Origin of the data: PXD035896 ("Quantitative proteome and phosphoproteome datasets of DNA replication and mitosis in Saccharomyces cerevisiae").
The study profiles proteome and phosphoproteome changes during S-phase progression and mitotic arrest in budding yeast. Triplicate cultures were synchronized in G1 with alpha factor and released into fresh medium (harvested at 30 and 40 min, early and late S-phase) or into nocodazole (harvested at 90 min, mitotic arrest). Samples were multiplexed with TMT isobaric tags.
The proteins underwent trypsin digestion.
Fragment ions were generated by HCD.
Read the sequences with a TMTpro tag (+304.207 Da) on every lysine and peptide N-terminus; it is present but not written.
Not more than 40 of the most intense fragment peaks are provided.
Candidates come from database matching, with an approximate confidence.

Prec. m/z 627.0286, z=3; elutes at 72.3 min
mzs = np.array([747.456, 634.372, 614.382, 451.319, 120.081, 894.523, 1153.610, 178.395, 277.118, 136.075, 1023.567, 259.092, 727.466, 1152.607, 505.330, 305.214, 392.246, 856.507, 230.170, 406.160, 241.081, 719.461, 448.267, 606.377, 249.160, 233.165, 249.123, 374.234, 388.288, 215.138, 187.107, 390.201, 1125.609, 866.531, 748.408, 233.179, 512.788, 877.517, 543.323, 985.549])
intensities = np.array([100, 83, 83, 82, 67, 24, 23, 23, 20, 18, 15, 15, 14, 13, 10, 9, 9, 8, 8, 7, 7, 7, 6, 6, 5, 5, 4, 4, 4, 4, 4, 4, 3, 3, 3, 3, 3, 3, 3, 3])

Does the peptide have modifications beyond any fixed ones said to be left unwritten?
No, there is none to report.

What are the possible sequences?
SLEIFEELYK
Estimated confidence: 0.99

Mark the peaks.
y(1) 451.319 | y(2) 614.382 | y(3) 727.466 | y(4) 856.507 | y(5) 985.549 | b(1) 392.246 | b(2) 505.330 | b(3) 634.372 | b(4) 747.456 | b(5) 894.523 | b(6) 1023.567 | b(7) 1152.607 | a(3) 606.377 | a(4) 719.461 | a(5) 866.531 | int. EE-18 241.081 | int. FE-28 249.123 | int. EE 259.092 | int. FE 277.118 | int. EIF 390.201 | int. FEE 406.160 | imm F 120.081 | imm Y 136.075 | cleaved tag 305.214